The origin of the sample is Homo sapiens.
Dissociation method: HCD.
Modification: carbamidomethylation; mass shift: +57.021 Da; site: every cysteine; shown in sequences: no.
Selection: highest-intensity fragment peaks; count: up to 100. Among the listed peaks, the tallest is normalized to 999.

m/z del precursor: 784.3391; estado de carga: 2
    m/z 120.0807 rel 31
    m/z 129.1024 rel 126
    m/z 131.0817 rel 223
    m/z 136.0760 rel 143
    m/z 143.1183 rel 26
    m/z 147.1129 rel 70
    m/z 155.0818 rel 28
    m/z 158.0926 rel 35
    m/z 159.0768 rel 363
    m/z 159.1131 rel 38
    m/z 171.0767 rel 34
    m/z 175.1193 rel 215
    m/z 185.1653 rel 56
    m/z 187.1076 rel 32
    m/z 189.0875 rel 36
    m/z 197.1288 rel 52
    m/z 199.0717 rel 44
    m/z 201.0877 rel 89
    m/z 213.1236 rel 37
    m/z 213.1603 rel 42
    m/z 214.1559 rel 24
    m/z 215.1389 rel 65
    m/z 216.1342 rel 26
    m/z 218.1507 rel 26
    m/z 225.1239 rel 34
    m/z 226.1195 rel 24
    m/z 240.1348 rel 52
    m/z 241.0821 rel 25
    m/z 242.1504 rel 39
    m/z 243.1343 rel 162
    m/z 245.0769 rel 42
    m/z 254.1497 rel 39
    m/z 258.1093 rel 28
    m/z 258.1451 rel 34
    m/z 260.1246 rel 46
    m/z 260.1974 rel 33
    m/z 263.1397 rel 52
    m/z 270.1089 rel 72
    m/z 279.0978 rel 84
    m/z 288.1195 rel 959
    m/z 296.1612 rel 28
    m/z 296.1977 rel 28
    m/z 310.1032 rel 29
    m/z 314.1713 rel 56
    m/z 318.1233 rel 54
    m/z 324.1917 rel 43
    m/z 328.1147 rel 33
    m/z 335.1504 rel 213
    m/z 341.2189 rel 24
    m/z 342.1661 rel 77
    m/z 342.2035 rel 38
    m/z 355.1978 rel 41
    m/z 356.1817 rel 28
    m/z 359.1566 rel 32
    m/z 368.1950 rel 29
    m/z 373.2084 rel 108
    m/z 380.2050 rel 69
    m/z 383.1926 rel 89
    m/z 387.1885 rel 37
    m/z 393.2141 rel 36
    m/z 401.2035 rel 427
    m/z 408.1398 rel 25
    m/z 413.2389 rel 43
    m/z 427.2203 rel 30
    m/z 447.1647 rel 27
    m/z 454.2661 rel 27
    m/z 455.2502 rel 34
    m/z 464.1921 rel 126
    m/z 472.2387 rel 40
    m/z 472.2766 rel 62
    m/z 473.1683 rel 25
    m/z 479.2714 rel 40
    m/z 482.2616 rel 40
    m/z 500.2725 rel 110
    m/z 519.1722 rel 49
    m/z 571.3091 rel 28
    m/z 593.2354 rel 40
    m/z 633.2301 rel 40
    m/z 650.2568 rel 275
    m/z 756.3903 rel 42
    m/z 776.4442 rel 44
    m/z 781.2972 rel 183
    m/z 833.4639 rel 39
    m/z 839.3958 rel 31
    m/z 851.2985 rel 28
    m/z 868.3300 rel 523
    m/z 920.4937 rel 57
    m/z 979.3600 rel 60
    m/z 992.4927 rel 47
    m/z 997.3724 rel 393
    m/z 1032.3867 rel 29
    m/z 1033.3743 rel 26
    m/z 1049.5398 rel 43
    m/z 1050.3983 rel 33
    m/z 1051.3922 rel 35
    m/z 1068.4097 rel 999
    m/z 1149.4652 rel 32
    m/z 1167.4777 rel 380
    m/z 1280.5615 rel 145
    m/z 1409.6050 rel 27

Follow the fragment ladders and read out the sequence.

The precursor sits at m/z 784.3391 with charge 2+, so the neutral mass is 1566.664 Da.

From a start of water plus a proton (19.018), the y ions read from the C-terminal end:
y1 175.1193: +156.1015 = R
y2 335.1504: +160.0311 = C(+57.02)
y3 464.1921: +129.0417 = E
y4 593.2354: +129.0433 = E
y5 650.2568: +57.0214 = G
y6 781.2972: +131.0404 = M
y7 868.3300: +87.0328 = S
y8 997.3724: +129.0424 = E
y9 1068.4097: +71.0373 = A
y10 1167.4777: +99.0680 = V
y11 1280.5615: +113.0838 = L/I
y12 1409.6050: +129.0435 = E
From the last y ion to the whole peptide (MH+): 158.07 = possibly A + S, or G + T (order not shown)

b-ion ladder, read starting at the N-terminus, from a single proton (1.007):
b2 159.0768: +158.0695 = possibly A + S, or G + T (order not shown)
b3 288.1195: +129.0427 = E
b4 401.2035: +113.0840 = L/I
b5 500.2725: +99.0690 = V
b6 571.3091: +71.0366 = A

Putting the steps together: [158.0695 Da]ELVAESMGEECR. This is not a full sequence. Read L as L or I.

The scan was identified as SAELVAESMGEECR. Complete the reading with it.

158.0695 = SA (calculated 158.069)
The peptide's calculated mass is 1566.665 Da.

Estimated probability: 99%
Labelled peaks:
- y1 +R, 175.1193
- y2 +C, 335.1504
- y3 +E, 464.1921
- y4 +E, 593.2354
- y5 +G, 650.2568
- y6 +M, 781.2972
- y7 +S, 868.3300
- y8 +E, 997.3724
- y9 +A, 1068.4097
- y10 +V, 1167.4777
- y11 +L, 1280.5615
- y12 +E, 1409.6050
- b2 +SA, 159.0768
- b3 +E, 288.1195
- b4 +L, 401.2035
- b5 +V, 500.2725
- b6 +A, 571.3091
- y1-NH3, 158.0926
- y2-NH3, 318.1233
- y3-NH3, 447.1647
- y5-NH3, 633.2301
- y7-NH3, 851.2985
- y8-H2O, 979.3600
- y9-H2O, 1050.3983
- y9-NH3, 1051.3922
- y10-H2O, 1149.4652
- b3-H2O, 270.1089
- b4-H2O, 383.1926
- b5-H2O, 482.2616
- a2, 131.0817
- a3, 260.1246
- a4, 373.2084
- a5, 472.2766
- int. LV-CO, 185.1653
- int. AE, 201.0877
- int. LV, 213.1603
- int. EL-CO, 215.1389
- int. EL-H2O, 225.1239
- int. EL, 243.1343
- int. AEL-H2O, 296.1612
- int. AEL, 314.1713
- int. ELV-H2O, 324.1917
- int. ELV, 342.2035
- int. VAES, 387.1885
- int. AELV, 413.2389